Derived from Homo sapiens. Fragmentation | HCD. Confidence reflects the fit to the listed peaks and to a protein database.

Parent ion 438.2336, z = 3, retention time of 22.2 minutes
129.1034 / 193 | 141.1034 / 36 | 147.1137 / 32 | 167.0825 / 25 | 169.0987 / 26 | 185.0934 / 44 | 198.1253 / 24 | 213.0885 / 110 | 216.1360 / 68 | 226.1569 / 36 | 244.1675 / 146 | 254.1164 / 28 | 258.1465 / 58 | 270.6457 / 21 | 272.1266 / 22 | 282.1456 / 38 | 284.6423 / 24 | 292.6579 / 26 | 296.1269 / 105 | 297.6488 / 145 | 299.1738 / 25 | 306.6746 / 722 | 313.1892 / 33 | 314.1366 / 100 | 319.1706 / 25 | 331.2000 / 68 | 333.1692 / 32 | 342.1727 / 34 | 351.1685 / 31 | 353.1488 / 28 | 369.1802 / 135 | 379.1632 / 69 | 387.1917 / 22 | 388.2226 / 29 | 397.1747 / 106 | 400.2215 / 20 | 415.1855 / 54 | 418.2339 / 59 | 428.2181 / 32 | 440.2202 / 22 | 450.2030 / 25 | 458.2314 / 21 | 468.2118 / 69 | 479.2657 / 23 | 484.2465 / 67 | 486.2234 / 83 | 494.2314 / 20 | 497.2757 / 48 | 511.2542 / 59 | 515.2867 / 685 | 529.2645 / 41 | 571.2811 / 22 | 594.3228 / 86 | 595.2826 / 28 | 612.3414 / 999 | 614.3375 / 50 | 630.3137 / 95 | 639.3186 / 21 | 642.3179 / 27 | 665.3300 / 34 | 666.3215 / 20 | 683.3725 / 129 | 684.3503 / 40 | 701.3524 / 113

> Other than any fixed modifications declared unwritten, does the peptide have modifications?
No modification to report.

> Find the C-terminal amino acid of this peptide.
Lysine, i.e. K.

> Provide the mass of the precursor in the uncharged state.
(m/z − 1.00728) × 3 = 1311.679 Da.

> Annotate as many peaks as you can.
129.1034 (y1-18) | 141.1034 (internal-AP-28) | 147.1137 (y1) | 167.0825 (internal-PS-18) | 169.0987 (internal-AP) | 185.0934 (internal-PS) | 198.1253 (b2-18) | 213.0885 (internal-PD) | 216.1360 (b2) | 226.1569 (y2-18) | 244.1675 (y2) | 254.1164 (internal-PSS-18) | 258.1465 (y5^2) | 272.1266 (internal-PSS) | 282.1456 (internal-PPS) | 296.1269 (internal-PDT-18) | 306.6746 (y6^2) | 313.1892 (b3) | 314.1366 (internal-PDT) | 331.2000 (y3) | 342.1727 (b7-18^2) | 369.1802 (internal-PPSS) | 400.2215 (y4-18) | 415.1855 (internal-PDTT) | 418.2339 (y4) | 428.2181 (b4) | 486.2234 (internal-PDTTA) | 497.2757 (y5-18) | 511.2542 (b5-18) | 515.2867 (y5) | 529.2645 (b5) | 594.3228 (y6-18) | 612.3414 (y6) | 630.3137 (b6) | 683.3725 (y7) | 701.3524 (b7)

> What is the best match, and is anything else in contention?
SKPDTTAPPSSPK
Confidence: very high, 99%

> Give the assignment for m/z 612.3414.
What appears at m/z 612.3414 is y6, namely the last 6 residues (PPSSPK), charge 1+.

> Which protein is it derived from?
Calnexin (CANX, P27824), residues 45 to 57.

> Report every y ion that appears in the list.
y1, y2, y3, y4, y5, y6 and y7.

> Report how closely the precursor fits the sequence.
Theoretical m/z 438.2296; mass error +9.1 ppm.